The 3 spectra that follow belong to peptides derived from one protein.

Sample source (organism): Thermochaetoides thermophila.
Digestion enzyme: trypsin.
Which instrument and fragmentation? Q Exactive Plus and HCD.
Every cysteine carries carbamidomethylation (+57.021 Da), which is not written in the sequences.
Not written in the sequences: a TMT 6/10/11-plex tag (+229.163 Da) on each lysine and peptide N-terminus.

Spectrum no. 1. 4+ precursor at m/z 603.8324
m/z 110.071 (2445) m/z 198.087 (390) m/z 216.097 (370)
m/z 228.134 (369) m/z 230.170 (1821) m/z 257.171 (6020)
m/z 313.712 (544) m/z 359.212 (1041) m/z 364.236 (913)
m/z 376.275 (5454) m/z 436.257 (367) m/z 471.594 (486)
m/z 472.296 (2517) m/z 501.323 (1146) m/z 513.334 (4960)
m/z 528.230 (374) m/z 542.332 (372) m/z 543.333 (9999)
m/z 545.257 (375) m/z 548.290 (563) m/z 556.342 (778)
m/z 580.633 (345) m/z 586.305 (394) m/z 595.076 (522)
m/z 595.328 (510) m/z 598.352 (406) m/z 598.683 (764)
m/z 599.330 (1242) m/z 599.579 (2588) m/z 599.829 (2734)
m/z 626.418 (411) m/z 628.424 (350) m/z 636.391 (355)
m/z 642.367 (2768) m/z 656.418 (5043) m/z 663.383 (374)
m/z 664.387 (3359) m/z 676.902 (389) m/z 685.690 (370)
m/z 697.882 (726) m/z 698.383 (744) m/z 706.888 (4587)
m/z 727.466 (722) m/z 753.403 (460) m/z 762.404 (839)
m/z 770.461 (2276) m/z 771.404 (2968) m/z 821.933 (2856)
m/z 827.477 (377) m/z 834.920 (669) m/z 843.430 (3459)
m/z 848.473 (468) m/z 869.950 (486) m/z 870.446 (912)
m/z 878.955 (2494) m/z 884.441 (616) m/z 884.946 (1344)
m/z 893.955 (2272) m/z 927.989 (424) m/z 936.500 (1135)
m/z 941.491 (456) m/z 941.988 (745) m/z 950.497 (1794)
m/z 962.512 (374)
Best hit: EIAINTEEGDRIDTLHK - 0.99
What each peak is: 110.071 H immonium, 198.087 internal NT-H2O, 216.097 internal NT, 228.134 internal IN, 230.170 cleaved tag, 257.171 y2++, 313.712 y3++, 359.212 b1+, 364.236 y4++, 376.275 y1+, 471.594 y10+++, 472.296 b2+, 513.334 y2+, 543.333 b3+, 548.290 y12+++, 556.342 y7++, 586.305 y13+++, 599.330 prec-H2O++++, 599.579 prec-NH3++++, 599.829 prec-NH3++++ M+1, 626.418 y3+, 628.424 a4+, 642.367 y9++, 656.418 b4+, 697.882 y10-H2O++, 698.383 y10-H2O++ M+1, 706.888 y10++, 727.466 y4+, 762.404 y11-H2O++, 770.461 b5+, 771.404 y11++, 821.933 y12++, 834.920 b13-NH3++, 843.430 b13++, 869.950 y13-H2O++, 870.446 y13-NH3++, 878.955 y13++, 884.946 b14-H2O++, 893.955 b14++, 941.491 b15-H2O++, 941.988 b15-NH3++, 950.497 b15++

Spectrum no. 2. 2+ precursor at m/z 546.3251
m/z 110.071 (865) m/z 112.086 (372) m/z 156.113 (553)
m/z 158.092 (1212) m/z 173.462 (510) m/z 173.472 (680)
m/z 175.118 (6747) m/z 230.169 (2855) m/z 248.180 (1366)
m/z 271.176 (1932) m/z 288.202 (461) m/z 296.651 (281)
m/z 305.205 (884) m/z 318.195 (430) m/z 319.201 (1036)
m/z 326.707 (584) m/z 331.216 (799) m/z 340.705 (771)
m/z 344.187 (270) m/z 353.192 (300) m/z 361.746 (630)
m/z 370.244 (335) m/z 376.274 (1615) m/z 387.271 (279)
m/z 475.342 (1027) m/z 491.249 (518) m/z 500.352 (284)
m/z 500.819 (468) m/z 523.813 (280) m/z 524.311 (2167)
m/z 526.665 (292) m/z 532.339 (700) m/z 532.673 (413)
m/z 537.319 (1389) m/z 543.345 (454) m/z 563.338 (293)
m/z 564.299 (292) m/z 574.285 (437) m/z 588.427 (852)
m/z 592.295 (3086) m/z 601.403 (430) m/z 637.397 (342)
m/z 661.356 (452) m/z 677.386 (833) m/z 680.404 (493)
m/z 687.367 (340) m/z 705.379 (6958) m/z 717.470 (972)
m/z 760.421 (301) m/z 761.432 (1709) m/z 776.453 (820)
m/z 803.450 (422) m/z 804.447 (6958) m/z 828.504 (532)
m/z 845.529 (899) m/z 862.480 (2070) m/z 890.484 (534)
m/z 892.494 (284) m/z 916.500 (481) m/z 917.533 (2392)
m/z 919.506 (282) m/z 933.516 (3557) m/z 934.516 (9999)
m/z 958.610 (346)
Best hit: TCTLVLR - 0.99
What each peak is: 112.086 R-NH3 immonium, 158.092 y1-NH3+, 175.118 y1+, 230.169 cleaved tag, 271.176 y2-NH3+, 288.202 y2+, 331.216 b1+, 370.244 y3-NH3+, 387.271 y3+, 491.249 b2+, 500.352 y4+, 537.319 prec-H2O++, 564.299 a3+, 574.285 b3-H2O+, 592.295 b3+, 601.403 y5+, 677.386 a4+, 687.367 b4-H2O+, 705.379 b4+, 761.432 y6+, 776.453 a5+, 804.447 b5+, 917.533 b6+

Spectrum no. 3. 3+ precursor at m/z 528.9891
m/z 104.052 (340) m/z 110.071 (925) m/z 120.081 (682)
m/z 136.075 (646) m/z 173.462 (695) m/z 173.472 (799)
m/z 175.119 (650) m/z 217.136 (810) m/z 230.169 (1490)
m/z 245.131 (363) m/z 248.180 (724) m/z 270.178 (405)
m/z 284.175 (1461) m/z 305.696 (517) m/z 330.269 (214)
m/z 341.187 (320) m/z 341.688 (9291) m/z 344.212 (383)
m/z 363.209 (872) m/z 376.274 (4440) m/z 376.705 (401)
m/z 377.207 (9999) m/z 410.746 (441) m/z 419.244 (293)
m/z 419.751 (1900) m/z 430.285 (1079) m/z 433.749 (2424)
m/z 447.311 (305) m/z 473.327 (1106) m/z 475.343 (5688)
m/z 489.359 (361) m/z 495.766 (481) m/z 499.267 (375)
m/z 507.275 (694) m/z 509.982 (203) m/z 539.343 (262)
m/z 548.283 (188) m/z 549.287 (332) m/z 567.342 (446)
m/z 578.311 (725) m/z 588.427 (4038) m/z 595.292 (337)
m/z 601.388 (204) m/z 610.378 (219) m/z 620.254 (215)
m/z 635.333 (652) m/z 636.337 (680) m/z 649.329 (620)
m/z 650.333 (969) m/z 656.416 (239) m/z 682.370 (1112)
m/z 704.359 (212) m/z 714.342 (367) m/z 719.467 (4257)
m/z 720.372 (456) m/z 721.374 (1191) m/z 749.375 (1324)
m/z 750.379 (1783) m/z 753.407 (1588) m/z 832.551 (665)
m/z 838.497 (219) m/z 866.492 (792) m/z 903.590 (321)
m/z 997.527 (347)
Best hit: SLHDAIMIVK - 0.99
What each peak is: 104.052 M immonium, 110.071 H immonium, 217.136 internal IM-CO, 230.169 cleaved tag, 245.131 internal IM, 284.175 b3++, 341.688 b4++, 376.274 y1+, 377.207 b5++, 430.285 b2+, 433.749 b6++, 475.343 y2+, 499.267 b7++, 539.343 a3+, 567.342 b3+, 588.427 y3+, 682.370 b4+, 719.467 y4+, 753.407 b5+, 832.551 y5+, 838.497 a6+, 866.492 b6+, 903.590 y6+, 997.527 b7+
Another precursor seems to contribute: NYAGNIATEMIR, charge 3, m/z 527.95; its peaks: 175.119 y1+, 419.244 y3+, 507.275 b2+, 548.283 y4+, 578.311 b3+, 635.333 b4+, 649.329 y5+, 720.372 y6+, 749.375 b5+

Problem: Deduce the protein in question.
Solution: T-complex protein 1 subunit eta (CTHT_0018870, G0S2X8, Chaetomium thermophilum).

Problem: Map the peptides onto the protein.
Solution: EIAINTEEGDRIDTLHK (163-179), TCTLVLR (392-398), SLHDAIMIVK (411-420).

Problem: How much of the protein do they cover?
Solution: The covered part amounts to 34 of 575 residues (6%).